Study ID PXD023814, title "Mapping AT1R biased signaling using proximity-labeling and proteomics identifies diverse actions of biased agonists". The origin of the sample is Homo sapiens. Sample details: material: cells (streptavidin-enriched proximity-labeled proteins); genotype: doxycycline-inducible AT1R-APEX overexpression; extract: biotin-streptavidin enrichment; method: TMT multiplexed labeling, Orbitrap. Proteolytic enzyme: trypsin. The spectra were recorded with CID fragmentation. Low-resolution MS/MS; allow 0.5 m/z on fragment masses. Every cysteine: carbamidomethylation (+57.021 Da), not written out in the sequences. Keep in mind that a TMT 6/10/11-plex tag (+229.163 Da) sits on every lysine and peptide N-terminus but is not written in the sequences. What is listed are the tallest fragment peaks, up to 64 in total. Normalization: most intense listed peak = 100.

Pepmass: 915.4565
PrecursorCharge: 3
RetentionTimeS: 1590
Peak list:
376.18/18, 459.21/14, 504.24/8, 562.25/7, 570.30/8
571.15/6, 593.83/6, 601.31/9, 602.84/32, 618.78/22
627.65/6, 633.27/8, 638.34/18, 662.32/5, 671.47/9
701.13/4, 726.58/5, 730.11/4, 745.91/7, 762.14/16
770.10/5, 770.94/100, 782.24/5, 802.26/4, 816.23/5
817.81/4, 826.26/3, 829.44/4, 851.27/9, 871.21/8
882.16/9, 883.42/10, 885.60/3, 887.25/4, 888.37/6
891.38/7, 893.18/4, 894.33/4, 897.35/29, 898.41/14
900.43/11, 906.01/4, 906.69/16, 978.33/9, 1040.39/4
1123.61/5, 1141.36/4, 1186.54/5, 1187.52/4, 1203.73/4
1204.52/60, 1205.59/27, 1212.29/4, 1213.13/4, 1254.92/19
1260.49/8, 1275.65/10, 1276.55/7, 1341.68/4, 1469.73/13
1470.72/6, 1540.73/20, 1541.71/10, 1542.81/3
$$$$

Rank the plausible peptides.
TQPPEEETLSQAPESEEEQK
ID confidence: firm

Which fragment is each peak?
376.18 [y1]; 504.24 [y2]; 633.27 [y3]; 891.38 [y5]; 978.33 [y6]; 1204.52 [y8]; 602.84 [y8^2]; 1275.65 [y9]; 638.34 [y9^2]; 745.91 [y11^2]; 802.26 [y12^2]; 459.21 [b2]; 782.24 [b5]; 1040.39 [b7]; 1141.36 [b8]; 1341.68 [b10]; 671.47 [b10^2]; 1469.73 [b11]; 1540.73 [b12]; 770.94 [b12^2]; 1186.54 [y8-18]; 1123.61 [b8-18]; 662.32 [b10-18^2]; 883.42 [a6]; 762.14 [y4 or b12-18^2]; 1205.59 [y8+i]; 1276.55 [y9+i]; 1470.72 [b11+i]; 1541.71 [b12+i]

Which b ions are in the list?
b2, b5, b7, b8, b10, b11 and b12.

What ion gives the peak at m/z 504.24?
It is y2 at m/z 504.24: the last 2 residues (QK), charge 1+.

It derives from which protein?
Rho guanine nucleotide exchange factor 25 (ARHGEF25, Q86VW2), residues 135 to 154.